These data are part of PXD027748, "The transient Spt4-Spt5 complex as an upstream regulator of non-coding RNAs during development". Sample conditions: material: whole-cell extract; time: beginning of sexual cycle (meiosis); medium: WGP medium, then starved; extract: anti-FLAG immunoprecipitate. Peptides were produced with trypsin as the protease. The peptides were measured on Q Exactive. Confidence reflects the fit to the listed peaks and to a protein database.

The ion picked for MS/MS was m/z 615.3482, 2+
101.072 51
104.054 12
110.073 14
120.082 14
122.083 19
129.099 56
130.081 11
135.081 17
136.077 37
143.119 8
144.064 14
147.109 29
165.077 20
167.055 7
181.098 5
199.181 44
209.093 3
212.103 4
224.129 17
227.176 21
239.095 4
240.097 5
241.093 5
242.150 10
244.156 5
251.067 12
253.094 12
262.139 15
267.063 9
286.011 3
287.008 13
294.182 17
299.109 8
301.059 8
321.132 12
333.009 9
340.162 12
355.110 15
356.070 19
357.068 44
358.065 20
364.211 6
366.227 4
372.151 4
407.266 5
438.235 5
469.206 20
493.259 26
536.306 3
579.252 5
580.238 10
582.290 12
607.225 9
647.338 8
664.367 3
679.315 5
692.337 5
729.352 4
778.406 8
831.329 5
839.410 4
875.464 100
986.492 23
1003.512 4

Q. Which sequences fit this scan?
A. ILQPNQEIFK 0.99

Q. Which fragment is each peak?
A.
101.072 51 imm. Q
104.054 12 ?
110.073 14 ?
120.082 14 imm. F
122.083 19 ?
129.099 56 ?
130.081 11 ?
135.081 17 ?
136.077 37 ?
143.119 8 ?
144.064 14 ?
147.109 29 ?
165.077 20 ?
167.055 7 ?
181.098 5 ?
199.181 44 a(2)
209.093 3 ?
212.103 4 ?
224.129 17 ?
227.176 21 b(2)
239.095 4 ?
240.097 5 ?
241.093 5 ?
242.150 10 ?
244.156 5 ?
251.067 12 ?
253.094 12 ?
262.139 15 ?
267.063 9 ?
286.011 3 ?
287.008 13 ?
294.182 17 y(2)
299.109 8 ?
301.059 8 ?
321.132 12 ?
333.009 9 ?
340.162 12 internal QPN
355.110 15 ?
356.070 19 ?
357.068 44 ?
358.065 20 ?
364.211 6 ?
366.227 4 ?
372.151 4 internal NQE
407.266 5 y(3)
438.235 5 y(7)^2
469.206 20 internal PNQE
493.259 26 y(8)-H2O^2
536.306 3 y(4)
579.252 5 ?
580.238 10 ?
582.290 12 internal PNQEI
607.225 9 ?
647.338 8 y(5)-NH3
664.367 3 y(5)
679.315 5 ?
692.337 5 ?
729.352 4 internal PNQEIF
778.406 8 y(6)
831.329 5 ?
839.410 4 ?
875.464 100 y(7)
986.492 23 y(8)-NH3
1003.512 4 y(8)

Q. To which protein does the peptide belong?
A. Threonine dehydratase (GSPATT00013057001, A0D3F4), residues 1519 to 1528 (not unique: other genes encoding it, 2).

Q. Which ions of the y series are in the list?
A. y2, y3, y4, y5, y6, y7 and y8.

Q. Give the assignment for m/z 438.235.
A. At m/z 438.235 the ion is y(7)^2, which denotes the last 7 residues (PNQEIFK), charge 2+.

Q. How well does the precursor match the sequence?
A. Error in ppm: +0.2 (calculated m/z 615.3481).